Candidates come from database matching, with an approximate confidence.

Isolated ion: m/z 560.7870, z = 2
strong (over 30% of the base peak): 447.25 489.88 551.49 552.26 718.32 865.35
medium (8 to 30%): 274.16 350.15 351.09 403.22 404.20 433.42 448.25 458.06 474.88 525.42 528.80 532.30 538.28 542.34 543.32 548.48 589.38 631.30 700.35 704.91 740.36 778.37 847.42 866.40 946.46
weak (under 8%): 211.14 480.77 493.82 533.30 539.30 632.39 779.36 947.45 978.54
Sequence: AALSM[Oxidation]VEEVR (near certain)
Modified residues: oxidation on M5; Elemental formula: C46H81N13O17S; Bonds covered: 9 of 9; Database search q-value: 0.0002; Precursor neutral mass: 1119.559 Da; Order not shown by the fragments: none
Interpreted peaks: 489.88 [y(8)++]; 551.49 [precursor-H2O++]; 718.32 [b(7)]; 865.35 [y(7)]; 532.30 [y(4)]; 631.30 [y(5)]; 866.40 [y(7) 13C]; 778.37 [y(6)]; 946.46 [b(9)]; 403.22 [y(3)]; 525.42 [y(9)++]; 847.42 [b(8)]; 700.35 [b(7)-H2O]; 274.16 [y(2)]; 589.38 [b(6)]; 433.42 [y(7)++]; 480.77 [y(8)-H2O++]; 978.54 [y(8)]; 632.39 [y(5) 13C]; 533.30 [y(4) 13C]; 947.45 [b(9) 13C]; 779.36 [y(6) 13C]

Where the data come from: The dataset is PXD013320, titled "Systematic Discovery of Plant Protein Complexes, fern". Sample source (organism): Ceratopteris richardii. Recorded for this sample: run type: fraction series; material: frond extract; extract: native extract, size exclusion chromatography. The digest was prepared with trypsin. Note that the instrument was Orbitrap Fusion. Fragment tolerance: 0.5 m/z.